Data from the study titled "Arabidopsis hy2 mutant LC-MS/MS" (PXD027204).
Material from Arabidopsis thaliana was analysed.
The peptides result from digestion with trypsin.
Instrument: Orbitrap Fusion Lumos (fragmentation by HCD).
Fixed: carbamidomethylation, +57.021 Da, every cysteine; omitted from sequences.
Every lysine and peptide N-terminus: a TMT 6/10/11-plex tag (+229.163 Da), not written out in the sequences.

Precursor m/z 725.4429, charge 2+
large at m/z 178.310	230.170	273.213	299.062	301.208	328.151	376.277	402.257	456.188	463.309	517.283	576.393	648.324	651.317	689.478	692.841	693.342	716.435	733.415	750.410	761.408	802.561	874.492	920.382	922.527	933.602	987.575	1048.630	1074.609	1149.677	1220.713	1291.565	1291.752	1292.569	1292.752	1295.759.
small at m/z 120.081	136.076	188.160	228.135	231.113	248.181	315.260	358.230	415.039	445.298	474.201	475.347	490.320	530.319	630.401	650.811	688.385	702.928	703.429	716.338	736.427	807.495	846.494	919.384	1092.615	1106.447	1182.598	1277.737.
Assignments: 376.28 is y1 +K; 463.31 is y2 +S; 576.39 is y3 +L; 689.48 is y4 +L; 802.56 is y5 +I; 933.60 is y6 +M; 1048.63 is y7 +D; 1149.68 is y8 +T; 301.21 is b1 +A; 402.26 is b2 +T; 517.28 is b3 +D; 648.32 is b4 +M; 761.41 is b5 +I; 874.49 is b6 +L; 987.58 is b7 +L; 1074.61 is b8 +S; 445.30 is y2-H2O; 273.21 is a1; 733.42 is a5; 846.49 is a6; 716.44 is precursor-H2O++; 230.17 is whole tag
First choice: ATDMILLSK (confidence 0.99)
Mods: only the fixed ones | Molecular formula: C59[13C]8H118N12[15N]2O18S | Error: +2.4 ppm | Intensity explained: 61% | Observed mass: 1448.871 Da | Residues the ladder does not order: none